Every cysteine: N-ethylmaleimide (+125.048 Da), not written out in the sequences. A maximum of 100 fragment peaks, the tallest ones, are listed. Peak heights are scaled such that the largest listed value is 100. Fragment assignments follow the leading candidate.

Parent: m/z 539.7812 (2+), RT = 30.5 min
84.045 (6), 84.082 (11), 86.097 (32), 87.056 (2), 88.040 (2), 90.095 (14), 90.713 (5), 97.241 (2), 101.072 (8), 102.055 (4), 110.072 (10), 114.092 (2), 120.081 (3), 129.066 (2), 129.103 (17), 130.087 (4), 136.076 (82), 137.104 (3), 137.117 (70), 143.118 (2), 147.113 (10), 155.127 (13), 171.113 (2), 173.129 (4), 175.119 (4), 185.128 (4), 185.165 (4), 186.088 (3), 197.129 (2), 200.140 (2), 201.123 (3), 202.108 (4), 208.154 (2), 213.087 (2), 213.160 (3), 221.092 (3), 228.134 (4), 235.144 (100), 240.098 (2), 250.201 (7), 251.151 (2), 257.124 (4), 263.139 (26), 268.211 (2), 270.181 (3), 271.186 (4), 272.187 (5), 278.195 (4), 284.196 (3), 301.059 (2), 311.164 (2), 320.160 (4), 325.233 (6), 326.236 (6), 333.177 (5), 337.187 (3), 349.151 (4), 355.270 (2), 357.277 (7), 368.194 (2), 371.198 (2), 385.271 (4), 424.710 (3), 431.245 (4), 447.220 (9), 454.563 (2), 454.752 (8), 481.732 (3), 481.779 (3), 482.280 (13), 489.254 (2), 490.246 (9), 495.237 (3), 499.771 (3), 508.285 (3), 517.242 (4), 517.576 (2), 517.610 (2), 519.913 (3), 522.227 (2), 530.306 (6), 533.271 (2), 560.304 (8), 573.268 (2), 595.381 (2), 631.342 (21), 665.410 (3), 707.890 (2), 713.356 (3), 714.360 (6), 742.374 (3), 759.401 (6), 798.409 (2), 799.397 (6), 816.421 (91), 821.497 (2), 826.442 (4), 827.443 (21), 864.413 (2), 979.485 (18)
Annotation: y1 +K at 147.113 | y3 +GE at 333.177 | y4 +N at 447.220 | y5 +L at 560.304 | y6 +A at 631.342 | y7 +Q at 759.401 | y8 +G at 816.421 | y9 +Y at 979.485 | y9^2 at 490.246 | b2 +VY at 263.139 | b3 +G at 320.160 | y1-18 at 129.103 | y1-17 at 130.087 | y7-17 at 742.374 | y7-18^2 at 371.198 | y8-18 at 798.409 | y8-17 at 799.397 | y9-17^2 at 481.732 | a2 at 235.144 | AL internal at 185.128 | GQ internal at 186.088 | LN-28 internal at 200.140 | YG internal at 221.092 | LN internal at 228.134 | GQA internal at 257.124 | YGQ internal at 349.151 | imm E-18 at 84.045 | imm K-17 at 84.082 | imm L/I at 86.097 | imm N at 87.056 | imm Q at 101.072 | imm E at 102.055 | imm Y at 136.076
Call: VYGQALNGEK (confidence 99%)
Mods: none | Formula: C47H75N13O16 | Precursor error: +2.2 ppm | Bonds covered: 8 of 9 | Protein: Acyl-coenzyme A oxidase 1 (Acox1, Q7KML2) | Protein positions: 451-460 | Organism: Drosophila melanogaster | Observed mass: 1077.548 Da | Order not fixed by the main ion series: G8-E9

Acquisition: The material is from Drosophila melanogaster. Conditions of this sample: strain: S2R+; material: cells; silac mix: Hakai knockdown (heavy) vs lacZ control knockdown (light), forward. Digestion protease: trypsin. Spectra were acquired by HCD fragmentation; the instrument was Q Exactive Plus.